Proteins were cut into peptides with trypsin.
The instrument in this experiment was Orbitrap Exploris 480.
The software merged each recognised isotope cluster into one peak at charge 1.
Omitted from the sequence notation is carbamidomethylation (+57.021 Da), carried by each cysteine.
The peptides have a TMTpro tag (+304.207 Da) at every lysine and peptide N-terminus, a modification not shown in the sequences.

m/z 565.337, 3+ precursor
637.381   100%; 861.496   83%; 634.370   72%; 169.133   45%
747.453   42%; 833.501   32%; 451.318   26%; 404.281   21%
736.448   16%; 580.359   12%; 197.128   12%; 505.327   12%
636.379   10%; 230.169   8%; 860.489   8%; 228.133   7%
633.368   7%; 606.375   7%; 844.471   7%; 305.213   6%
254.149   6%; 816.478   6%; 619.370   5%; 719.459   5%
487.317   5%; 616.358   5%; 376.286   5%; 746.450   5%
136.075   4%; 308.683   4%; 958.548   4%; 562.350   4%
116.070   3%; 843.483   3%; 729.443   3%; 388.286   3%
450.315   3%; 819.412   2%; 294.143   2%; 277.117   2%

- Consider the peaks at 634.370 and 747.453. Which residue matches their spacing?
  gap=113.083; residue=leucine or isoleucine (L/I); residue mass=113.084

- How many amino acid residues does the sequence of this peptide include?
  It contains 10 residues.

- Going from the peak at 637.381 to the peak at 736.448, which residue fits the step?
  The separation is 99.067, consistent with valine (V) at residue mass 99.068.

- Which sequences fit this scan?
  VTELNPVGEK
Estimated confidence: very high, 99%

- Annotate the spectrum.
  637.381 → y3
861.496 → b5
634.370 → b3
169.133 → int. PV-CO
747.453 → b4
833.501 → y5
451.318 → y1
404.281 → b1
736.448 → y4
580.359 → y2
197.128 → int. PV
505.327 → b2
228.133 → int. LN
606.375 → a3
844.471 → b5-NH3
305.213 → cleaved tag
254.149 → int. PVG
816.478 → y5-NH3
619.370 → y3-H2O
719.459 → a4
487.317 → b2-H2O
616.358 → b3-H2O
376.286 → a1
958.548 → b6
562.350 → y2-H2O
843.483 → b5-H2O
729.443 → b4-H2O